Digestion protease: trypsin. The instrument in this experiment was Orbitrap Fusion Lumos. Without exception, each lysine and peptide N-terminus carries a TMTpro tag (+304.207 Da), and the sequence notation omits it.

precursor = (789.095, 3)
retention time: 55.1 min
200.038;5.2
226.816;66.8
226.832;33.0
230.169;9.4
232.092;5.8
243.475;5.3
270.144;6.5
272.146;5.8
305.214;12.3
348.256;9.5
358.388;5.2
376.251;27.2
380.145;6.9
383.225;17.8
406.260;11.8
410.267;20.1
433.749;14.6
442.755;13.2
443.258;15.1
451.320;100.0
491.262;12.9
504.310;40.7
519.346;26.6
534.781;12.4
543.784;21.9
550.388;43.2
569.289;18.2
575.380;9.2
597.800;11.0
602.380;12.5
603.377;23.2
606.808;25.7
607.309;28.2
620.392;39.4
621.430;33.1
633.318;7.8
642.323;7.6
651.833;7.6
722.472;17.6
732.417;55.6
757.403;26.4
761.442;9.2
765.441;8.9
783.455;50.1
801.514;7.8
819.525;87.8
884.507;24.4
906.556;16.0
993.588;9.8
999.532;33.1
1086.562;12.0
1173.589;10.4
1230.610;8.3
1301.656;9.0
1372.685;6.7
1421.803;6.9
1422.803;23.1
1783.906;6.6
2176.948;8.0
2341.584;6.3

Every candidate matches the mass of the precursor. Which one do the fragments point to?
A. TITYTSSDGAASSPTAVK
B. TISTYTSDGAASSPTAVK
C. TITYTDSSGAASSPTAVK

(C)

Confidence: 99%
Matched peaks:
SSG internal: 232.09
PTA internal: 270.14
cleaved tag: 305.21
YTD internal: 380.15
b_1: 406.26
y_5++: 410.27
y_1: 451.32
b_2: 519.35
y_2: 550.39
b_3-H2O: 602.38
b_3: 620.39
y_3: 621.43
y_4: 722.47
b_4-H2O: 765.44
b_4: 783.46
y_5-H2O: 801.51
y_5: 819.53
b_5: 884.51
y_6: 906.56
y_7: 993.59
b_6: 999.53
b_7: 1086.56
b_8: 1173.59
b_9: 1230.61
b_10: 1301.66
b_11: 1372.69